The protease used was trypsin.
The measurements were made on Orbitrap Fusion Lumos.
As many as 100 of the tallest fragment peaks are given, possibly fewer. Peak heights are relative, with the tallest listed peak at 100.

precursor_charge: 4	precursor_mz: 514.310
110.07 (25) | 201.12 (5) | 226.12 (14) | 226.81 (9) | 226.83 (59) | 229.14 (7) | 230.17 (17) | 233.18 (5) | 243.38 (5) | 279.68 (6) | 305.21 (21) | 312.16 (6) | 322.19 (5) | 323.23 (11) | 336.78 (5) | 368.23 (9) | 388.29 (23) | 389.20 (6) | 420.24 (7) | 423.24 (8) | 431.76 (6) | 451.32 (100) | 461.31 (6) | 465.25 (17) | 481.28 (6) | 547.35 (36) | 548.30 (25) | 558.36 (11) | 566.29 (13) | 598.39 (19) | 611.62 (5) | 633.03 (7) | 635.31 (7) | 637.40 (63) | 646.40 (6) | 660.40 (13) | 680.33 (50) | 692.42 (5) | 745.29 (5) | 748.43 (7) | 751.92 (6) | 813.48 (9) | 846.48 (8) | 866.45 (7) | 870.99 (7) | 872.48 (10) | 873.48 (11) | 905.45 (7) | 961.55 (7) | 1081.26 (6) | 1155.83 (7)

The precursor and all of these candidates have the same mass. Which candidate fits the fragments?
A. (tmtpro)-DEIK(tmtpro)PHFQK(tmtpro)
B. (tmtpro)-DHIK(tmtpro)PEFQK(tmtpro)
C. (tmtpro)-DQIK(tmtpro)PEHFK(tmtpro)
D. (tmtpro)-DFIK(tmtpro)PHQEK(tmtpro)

Candidate C.

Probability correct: 99%
Peaks accounted for: imm(H) 110.07, cleaved tag 305.21, y3^2+ 368.23, b1 420.24, y1 451.32, y5^2+ 481.28, b4^2+ 547.35, b2 548.30, y2 598.39, b6^2+ 660.40, y4-H2O 846.48, y5 961.55